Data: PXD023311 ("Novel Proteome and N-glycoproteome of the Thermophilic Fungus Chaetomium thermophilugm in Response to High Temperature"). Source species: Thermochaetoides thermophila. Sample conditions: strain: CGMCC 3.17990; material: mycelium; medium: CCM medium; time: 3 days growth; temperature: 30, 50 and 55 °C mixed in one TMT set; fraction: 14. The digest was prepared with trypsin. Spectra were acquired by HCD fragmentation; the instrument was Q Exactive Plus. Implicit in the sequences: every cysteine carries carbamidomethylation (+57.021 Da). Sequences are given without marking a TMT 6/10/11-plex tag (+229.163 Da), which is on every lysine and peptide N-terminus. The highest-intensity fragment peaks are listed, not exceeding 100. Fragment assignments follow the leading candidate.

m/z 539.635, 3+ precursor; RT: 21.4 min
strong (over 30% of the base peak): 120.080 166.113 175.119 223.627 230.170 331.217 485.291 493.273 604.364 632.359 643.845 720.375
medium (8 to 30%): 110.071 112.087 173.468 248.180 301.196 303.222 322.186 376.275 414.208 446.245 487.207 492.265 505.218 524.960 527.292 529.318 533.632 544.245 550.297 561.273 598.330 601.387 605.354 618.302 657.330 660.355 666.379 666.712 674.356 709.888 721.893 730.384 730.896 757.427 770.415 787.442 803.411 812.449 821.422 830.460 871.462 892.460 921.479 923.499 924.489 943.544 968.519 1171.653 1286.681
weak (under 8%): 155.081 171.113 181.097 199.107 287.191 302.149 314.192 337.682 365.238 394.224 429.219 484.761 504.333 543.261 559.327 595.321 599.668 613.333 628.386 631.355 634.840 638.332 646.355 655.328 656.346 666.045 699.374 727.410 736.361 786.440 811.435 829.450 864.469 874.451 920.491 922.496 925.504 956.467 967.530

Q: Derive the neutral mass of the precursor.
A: M = (m/z − 1.00728) × 3 = 1615.883 Da.

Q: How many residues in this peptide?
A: Peptide length = 12 residues.

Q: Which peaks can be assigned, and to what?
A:
R-NH3 immonium	112.09
F immonium	120.08
internal-PG	155.08
y2²⁺	166.11
internal-PT-CO	171.11
y1	175.12
internal-PT-H2O	181.10
internal-PT	199.11
y3²⁺	223.63
cleaved tag	230.17
internal-PGF	302.15
a1	303.22
y2-NH3	314.19
b1	331.22
y5²⁺	337.68
y6²⁺	394.22
y3-NH3	429.22
y3	446.25
y8-NH3²⁺	484.76
b3	485.29
y8²⁺	493.27
precursor-H2O³⁺	533.63
y4-H2O	543.26
y4-NH3	544.25
y4	561.27
y10²⁺	595.32
a4	604.36
internal-PGFPTL	613.33
b4	632.36
y11-H2O²⁺	634.84
y11²⁺	643.85
internal-PTLIDD	655.33
y5-H2O	656.35
y5-NH3	657.33
y5	674.36
b11²⁺	721.89
y6-NH3	770.42
y6	787.44
b6-H2O	812.45
b6	830.46
y7-NH3	871.46
b7	943.54
y8-H2O	967.53
y8-NH3	968.52
b9	1171.65
b10	1286.68

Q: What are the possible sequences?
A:
#1 TPGFPTLIDDRR | 99%